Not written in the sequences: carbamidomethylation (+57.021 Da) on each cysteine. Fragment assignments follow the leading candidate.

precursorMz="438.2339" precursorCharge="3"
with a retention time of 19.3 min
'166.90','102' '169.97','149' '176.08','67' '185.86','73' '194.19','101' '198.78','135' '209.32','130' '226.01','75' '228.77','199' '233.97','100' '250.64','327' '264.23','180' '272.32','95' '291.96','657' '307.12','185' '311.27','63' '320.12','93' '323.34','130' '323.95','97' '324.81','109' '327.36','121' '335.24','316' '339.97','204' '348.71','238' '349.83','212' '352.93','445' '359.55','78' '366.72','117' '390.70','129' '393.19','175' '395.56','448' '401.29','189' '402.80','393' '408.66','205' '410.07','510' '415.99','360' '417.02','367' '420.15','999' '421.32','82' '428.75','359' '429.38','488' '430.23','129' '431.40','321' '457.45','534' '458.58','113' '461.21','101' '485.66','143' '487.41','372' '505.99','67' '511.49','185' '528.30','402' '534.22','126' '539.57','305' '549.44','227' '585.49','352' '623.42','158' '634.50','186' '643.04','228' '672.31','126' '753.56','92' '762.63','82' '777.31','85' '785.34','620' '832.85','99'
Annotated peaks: y_4 (457.45); y_5 +A (528.30); b_6 (672.31); b_7 +I (785.34); b_7 2+ (393.19); b_8 2+ +A (428.75); y_2 or a_3 (272.32); y_4 isotope (458.58)
Best match: VVTQEDIANAPR (confidence 0.95)
Mods: none
Calculated monoisotopic mass: 1311.6783 Da
Error: +1.2 ppm
Residues whose order the peaks leave open: V1-D6, N9-R12

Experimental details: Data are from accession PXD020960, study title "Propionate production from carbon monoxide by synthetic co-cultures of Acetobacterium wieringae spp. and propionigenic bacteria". Organisms in this study: Acetobacterium wieringae and Anaerotignum neopropionicum DSM 3847. Conditions of this sample: strain: Acetobacterium wieringae strain JM + Anaerotignum neopropionicum DSM 3847; material: cell pellet; treatment: carbon monoxide with 20 mM acetate; medium: basal medium with 1 mM formate, 0.1 g/L yeast extract, 20 mM acetate, CO/N2/CO2 (50:30:20) headspace; time: day 15; extract: SDS lysate, in-gel trypsin digest; fraction: gel slice 3. enzyme=trypsin. Fragmentation: CID; instrument: LTQ Orbitrap. Expect fragment mass errors of up to 0.5 m/z.